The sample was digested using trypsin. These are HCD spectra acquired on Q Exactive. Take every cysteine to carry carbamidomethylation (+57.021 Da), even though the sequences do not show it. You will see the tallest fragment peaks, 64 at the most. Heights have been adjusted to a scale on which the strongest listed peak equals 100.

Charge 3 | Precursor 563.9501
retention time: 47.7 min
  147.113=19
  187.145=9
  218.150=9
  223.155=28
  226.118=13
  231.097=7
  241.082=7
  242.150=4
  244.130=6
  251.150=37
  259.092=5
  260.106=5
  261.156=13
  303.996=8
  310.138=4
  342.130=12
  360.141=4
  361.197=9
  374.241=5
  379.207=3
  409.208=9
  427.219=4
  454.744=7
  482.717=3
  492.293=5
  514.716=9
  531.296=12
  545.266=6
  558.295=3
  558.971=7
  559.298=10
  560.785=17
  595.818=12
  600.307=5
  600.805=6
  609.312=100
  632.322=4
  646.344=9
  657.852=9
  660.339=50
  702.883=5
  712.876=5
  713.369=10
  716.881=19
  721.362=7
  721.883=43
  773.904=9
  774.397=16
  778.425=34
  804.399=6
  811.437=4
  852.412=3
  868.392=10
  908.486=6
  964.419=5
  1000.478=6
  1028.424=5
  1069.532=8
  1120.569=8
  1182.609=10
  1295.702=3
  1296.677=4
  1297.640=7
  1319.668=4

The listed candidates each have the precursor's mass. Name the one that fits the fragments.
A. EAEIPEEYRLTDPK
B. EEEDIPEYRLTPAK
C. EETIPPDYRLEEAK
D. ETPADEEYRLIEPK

The answer is EETIPPDYRLEEAK, option C. Matched b and y ions per candidate: 1 for A, 3 for B, 9 for C and 2 for D.

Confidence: 99%
Peak annotations: 609.312 [y10++], 147.113 [y1], 560.785 [y9++], 342.130 [b3-H2O], 218.150 [y2], 1120.569 [y9], 454.744 [y7++], 241.082 [b2-H2O], 231.097 [a2], 908.486 [y7], 600.805 [y10-NH3++], 600.307 [y10-H2O++], 259.092 [b2], 360.141 [b3], 310.138 [int(PPD)]